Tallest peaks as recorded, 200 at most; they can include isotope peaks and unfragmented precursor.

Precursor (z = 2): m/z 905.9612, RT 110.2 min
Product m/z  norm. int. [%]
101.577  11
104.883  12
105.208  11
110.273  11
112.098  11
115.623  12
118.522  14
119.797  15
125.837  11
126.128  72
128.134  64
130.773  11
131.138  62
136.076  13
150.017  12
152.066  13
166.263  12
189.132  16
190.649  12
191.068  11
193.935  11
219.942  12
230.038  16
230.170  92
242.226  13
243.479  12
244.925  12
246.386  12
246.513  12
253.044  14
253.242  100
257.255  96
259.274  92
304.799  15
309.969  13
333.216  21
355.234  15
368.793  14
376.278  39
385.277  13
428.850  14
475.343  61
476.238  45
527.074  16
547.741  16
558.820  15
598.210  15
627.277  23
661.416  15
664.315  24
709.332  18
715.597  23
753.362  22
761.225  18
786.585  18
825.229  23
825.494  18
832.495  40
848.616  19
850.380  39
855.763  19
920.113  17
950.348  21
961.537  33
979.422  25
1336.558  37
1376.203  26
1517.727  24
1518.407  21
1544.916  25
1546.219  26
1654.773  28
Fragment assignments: y1 at 376.278; y2 at 475.343; y5 at 832.495; y6 at 961.537; b2 at 476.238; b4 at 664.315; b6 at 850.380; b7 at 979.422; a1 at 333.216; intact tag at 230.170; tag reporter at 126.128; tag reporter at 128.134; tag reporter at 131.138
Best hit: (tmt)-MDSTAN(deam)EIEDVK(tmt), probability 0.99
Chemical formula: C70[13C]8H129N15[15N]2O29S; Calculated monoisotopic mass: 1809.9072 Da; Error: +0.4 ppm; Order not fixed by the main ion series: M1-D2, S3-T4, A5-N6, I8-D10

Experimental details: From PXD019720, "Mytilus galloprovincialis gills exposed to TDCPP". Taxon: Mytilus galloprovincialis. Sample conditions: run type: fraction series; material: gills; mixed conditions: control, solvent control (acetone) and TDCPP 10 µg/L at 7 and 28 days; extract: high pH reversed-phase peptide fraction; fraction: fraction 1. enzyme=trypsin. Acquisition was done on LTQ Orbitrap Elite.